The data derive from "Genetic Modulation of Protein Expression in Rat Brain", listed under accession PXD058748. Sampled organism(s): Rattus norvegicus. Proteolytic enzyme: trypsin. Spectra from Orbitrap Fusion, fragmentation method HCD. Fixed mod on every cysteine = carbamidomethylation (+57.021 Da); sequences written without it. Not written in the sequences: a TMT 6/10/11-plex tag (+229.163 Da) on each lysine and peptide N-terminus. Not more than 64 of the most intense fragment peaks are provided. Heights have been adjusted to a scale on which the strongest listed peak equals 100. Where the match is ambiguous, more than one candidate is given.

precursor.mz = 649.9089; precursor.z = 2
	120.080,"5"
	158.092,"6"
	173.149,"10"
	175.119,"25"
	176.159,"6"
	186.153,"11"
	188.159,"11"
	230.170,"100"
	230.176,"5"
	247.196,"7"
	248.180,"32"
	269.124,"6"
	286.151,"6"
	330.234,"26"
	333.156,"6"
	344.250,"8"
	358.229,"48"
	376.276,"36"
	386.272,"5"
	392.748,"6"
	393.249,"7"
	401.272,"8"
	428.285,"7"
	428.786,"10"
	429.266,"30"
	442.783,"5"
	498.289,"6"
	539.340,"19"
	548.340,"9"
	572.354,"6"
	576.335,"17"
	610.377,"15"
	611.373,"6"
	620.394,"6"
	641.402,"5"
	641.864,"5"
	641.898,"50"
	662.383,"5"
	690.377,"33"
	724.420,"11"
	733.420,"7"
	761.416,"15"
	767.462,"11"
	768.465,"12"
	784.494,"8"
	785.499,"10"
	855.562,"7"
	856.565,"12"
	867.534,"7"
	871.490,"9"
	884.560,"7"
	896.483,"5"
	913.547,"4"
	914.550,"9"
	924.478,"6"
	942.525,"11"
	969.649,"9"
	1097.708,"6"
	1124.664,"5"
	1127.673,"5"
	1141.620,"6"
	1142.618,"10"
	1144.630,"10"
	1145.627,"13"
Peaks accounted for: 175.119: y1, 572.354: y5, 913.547: y8, 386.272: b1, 784.494: b5, 392.748: b5²⁺, 158.092: y1-NH3, 286.151: y2-NH3, 498.289: b2-NH3, 611.373: b3-NH3, 767.462: b5-NH3, 641.402: precursor-NH3²⁺, 230.170: intact tag
Call: RELVGVLQR
Probability: 90%
Modified residues: only the fixed ones | Formula: C54[13C]4H104N17[15N]O15 | Monoisotopic mass: 1297.8033 Da | Explained intensity: 23% | Bonds covered: 4 of 8 | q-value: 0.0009 | Observed mass: 1297.803 Da | Stretches of unproven order: E2-V4, V6-Q8
Probable co-eluting peptide: QAFNAYK [z=2] - 376.276: y1, 429.266: b2, 539.340: y2, 576.335: b3, 610.377: y3, 690.377: b4, 724.420: y4, 761.416: b5, 871.490: y5, 924.478: b6, 942.525: y6